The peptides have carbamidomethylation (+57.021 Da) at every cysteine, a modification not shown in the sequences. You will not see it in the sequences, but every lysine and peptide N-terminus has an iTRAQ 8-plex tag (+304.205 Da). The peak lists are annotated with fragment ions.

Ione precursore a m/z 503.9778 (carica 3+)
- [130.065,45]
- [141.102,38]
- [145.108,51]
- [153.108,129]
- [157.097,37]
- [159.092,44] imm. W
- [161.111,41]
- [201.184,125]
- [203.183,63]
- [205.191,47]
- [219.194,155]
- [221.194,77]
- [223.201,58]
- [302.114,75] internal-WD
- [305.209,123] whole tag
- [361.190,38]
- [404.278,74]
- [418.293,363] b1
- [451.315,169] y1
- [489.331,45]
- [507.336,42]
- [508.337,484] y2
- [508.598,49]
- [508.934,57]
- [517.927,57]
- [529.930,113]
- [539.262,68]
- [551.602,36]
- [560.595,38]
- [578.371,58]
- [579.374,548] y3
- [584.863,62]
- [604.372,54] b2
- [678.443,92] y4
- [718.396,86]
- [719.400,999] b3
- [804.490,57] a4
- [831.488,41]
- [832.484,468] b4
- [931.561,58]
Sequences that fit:
  LWDLVAGK 99%
Error: -4.0 ppm
Matched intensity: 66%
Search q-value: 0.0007
Precursor neutral mass: 1508.912 Da
Stretches of unproven order: none

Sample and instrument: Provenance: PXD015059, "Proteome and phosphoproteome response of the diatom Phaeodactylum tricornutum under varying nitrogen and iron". Sample organism: Phaeodactylum tricornutum. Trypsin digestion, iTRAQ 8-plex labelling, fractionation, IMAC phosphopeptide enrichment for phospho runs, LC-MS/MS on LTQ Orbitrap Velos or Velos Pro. Sample details: material: cells. The digesting enzyme was trypsin. Recorded on LTQ Orbitrap Velos.